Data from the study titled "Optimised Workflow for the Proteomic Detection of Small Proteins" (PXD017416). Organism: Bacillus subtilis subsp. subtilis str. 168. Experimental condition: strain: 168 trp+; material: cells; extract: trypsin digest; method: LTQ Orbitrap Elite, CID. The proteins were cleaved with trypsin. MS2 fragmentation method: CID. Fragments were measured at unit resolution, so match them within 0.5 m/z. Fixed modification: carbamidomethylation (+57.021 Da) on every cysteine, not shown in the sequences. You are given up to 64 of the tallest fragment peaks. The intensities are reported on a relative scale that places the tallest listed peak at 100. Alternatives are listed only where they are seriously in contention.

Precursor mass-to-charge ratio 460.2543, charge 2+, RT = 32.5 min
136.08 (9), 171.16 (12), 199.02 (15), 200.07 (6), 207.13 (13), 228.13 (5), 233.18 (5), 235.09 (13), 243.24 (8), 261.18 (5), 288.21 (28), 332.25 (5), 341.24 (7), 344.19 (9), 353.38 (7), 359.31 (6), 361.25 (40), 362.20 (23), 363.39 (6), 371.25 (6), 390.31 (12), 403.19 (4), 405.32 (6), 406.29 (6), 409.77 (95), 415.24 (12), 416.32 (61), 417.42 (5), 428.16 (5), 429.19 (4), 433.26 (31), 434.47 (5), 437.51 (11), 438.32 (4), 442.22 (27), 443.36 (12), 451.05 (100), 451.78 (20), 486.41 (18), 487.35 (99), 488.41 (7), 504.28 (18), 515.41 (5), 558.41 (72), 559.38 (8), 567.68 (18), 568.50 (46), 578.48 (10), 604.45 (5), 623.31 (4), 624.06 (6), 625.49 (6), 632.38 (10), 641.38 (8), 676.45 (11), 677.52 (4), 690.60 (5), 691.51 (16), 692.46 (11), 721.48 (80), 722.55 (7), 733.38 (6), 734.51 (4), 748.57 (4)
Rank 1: TPYAAGALR
Est. probability: 99%
PTMs: none; Chemical formula: C41H66N12O12; Calculated mass: 918.4923 Da; Cleavages seen: 7 of 8; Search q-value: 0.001; Observed mass: 918.494 Da
Fragment matches:
  136.08 immonium Y
  171.16 a2
  199.02 b2
  288.21 y2
  341.24 y3-18
  344.19 b3-18
  359.31 y3
  361.25 y7(2+)
  362.20 b3
  363.39 b3 M+1
  409.77 y8(2+)
  415.24 b4-18
  416.32 y4
  417.42 y4 M+1
  433.26 b4
  451.05 prec-18(2+)
  487.35 y5
  488.41 y5 M+1
  504.28 b5
  558.41 y6
  559.38 y6 M+1
  632.38 b7
  721.48 y7
  722.55 y7 M+1